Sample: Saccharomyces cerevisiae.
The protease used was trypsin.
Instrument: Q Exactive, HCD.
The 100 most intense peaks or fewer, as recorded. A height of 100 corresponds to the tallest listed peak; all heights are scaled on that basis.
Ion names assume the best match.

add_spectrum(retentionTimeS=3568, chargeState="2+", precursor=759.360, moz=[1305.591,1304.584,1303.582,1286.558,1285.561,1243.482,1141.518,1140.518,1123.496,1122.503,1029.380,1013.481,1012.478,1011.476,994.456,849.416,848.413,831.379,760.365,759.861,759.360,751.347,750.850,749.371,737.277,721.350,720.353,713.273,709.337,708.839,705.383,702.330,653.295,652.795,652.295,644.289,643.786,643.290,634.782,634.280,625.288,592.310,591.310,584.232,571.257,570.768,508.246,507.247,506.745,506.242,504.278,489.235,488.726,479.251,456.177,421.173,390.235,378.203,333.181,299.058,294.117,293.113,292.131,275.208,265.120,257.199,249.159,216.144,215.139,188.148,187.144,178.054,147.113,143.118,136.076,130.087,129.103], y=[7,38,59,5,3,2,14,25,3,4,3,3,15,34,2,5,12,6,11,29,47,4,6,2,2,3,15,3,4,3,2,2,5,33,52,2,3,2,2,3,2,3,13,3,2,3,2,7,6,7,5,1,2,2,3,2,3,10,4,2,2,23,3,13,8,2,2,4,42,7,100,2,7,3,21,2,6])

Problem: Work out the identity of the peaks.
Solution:
129.103 y1-H2O+
130.087 y1-NH3+
136.076 immonium Y
147.113 y1+
187.144 a2+
188.148 a2+ isotope
215.139 b2+
216.144 b2+ isotope
257.199 y2-H2O+
265.120 internal YE-CO
275.208 y2+
292.131 internal YQ
293.113 internal YE
294.117 internal YE isotope
378.203 b3+
390.235 y3+
421.173 internal EYQ
456.177 internal YEY
489.235 b4-H2O+
504.278 y4+
506.242 y8++
506.745 y8++ isotope
507.247 y8++ 2nd isotope
570.768 y9++
584.232 internal YEYQ
591.310 y5+
592.310 y5+ isotope
643.290 y10-H2O++
643.786 y10-NH3++
644.289 y10-NH3++ isotope
652.295 y10++
652.795 y10++ isotope
653.295 y10++ 2nd isotope
708.839 y11++
709.337 y11++ isotope
720.353 y6+
750.850 precursor-NH3++
751.347 precursor-NH3++ isotope
759.360 precursor++
759.861 precursor++ isotope
760.365 precursor++ 2nd isotope
831.379 y7-NH3+
848.413 y7+
849.416 y7+ isotope
994.456 y8-NH3+
1011.476 y8+
1012.478 y8+ isotope
1013.481 y8+ 2nd isotope
1122.503 y9-H2O+
1140.518 y9+
1141.518 y9+ isotope
1285.561 y10-H2O+
1286.558 y10-NH3+
1303.582 y10+
1304.584 y10+ isotope
1305.591 y10+ 2nd isotope

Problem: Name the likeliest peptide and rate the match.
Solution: TIYEYQESNDKK
How sure: confident, 99%
Other contenders: n/a

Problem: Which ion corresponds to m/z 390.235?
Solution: The ion at m/z 390.235 is y3+, corresponding to the last 3 residues (DKK), charge 1+.

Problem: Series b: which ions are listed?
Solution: b2 and b3.